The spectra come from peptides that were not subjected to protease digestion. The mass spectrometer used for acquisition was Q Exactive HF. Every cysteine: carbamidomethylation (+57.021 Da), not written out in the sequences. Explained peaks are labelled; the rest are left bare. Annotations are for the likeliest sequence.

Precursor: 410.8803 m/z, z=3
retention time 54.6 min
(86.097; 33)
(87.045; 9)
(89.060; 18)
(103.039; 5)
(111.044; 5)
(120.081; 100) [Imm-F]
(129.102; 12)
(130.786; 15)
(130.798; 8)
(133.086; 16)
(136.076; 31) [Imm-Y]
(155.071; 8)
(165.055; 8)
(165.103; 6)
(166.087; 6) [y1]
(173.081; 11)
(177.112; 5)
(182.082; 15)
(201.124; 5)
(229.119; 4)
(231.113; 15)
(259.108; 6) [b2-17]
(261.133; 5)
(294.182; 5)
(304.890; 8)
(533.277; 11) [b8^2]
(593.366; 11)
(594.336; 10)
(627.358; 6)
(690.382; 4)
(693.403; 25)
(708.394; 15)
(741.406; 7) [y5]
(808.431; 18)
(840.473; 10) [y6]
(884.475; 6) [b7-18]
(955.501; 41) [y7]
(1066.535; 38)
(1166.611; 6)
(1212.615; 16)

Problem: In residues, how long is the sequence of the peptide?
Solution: 9 residues.

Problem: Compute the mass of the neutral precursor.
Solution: Neutral mass: 1229.619 Da; formula: (m/z − 1.00728) × 3.

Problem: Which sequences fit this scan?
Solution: QFDVQRKYF
Confidence: high, 99%

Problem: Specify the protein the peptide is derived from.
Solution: Nardilysin (NRDC, O43847), residues 275 to 283.